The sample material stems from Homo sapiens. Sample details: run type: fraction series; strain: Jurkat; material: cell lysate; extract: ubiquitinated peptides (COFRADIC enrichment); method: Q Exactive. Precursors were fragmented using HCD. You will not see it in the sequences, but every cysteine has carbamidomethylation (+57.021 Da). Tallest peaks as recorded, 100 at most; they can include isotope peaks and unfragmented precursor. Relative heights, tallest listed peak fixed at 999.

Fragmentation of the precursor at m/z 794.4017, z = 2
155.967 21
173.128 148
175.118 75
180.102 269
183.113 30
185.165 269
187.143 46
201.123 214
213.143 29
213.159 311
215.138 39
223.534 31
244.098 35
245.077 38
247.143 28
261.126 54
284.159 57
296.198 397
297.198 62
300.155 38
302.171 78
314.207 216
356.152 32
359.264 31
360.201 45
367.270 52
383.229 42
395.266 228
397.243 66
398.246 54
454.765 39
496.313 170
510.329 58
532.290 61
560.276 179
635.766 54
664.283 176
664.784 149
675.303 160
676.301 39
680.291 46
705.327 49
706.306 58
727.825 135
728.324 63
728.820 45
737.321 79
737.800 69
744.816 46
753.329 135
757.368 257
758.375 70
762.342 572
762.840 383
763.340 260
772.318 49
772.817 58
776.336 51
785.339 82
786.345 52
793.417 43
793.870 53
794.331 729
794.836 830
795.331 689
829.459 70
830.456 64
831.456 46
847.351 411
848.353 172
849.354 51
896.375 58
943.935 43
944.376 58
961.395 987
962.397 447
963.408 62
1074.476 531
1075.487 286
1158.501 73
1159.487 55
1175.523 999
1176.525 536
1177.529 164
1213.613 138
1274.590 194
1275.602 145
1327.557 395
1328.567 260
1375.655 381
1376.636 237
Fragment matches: 175.118 = y1 +R | 360.201 = y3 +NA | 560.276 = y5 +AE | 675.303 = y6 +D | 847.351 = y8 +GD | 961.395 = y9 +N | 1074.476 = y10 +I | 1175.523 = y11 +T | 1274.590 = y12 +V | 213.159 = b2 +IV | 314.207 = b3 +T | 772.318 = y7-H2O | 944.376 = y9-NH3 | 1158.501 = y11-NH3 | 296.198 = b3-H2O | 395.266 = b4-H2O | 496.313 = b5-H2O | 185.165 = a2 | 173.128 = internal VT-CO | 183.113 = internal VT-H2O | 187.143 = internal TI-CO | 201.123 = internal VT | 215.138 = internal TI | 284.159 = internal TVT-H2O | 302.171 = internal TVT | 297.198 = b3-H2O iso1 | 676.301 = y6 iso1 | 848.353 = y8 iso1 | 849.354 = y8 iso2 | 962.397 = y9 iso1 | 963.408 = y9 iso2 | 1075.487 = y10 iso1 | 1176.525 = y11 iso1 | 1177.529 = y11 iso2 | 1275.602 = y12 iso1
Shortlist:
1. IVTVTINGDDAENAR [99%]
Calculated mass: 1586.7900 Da
Share of listed intensity explained: 50%
Species: Homo sapiens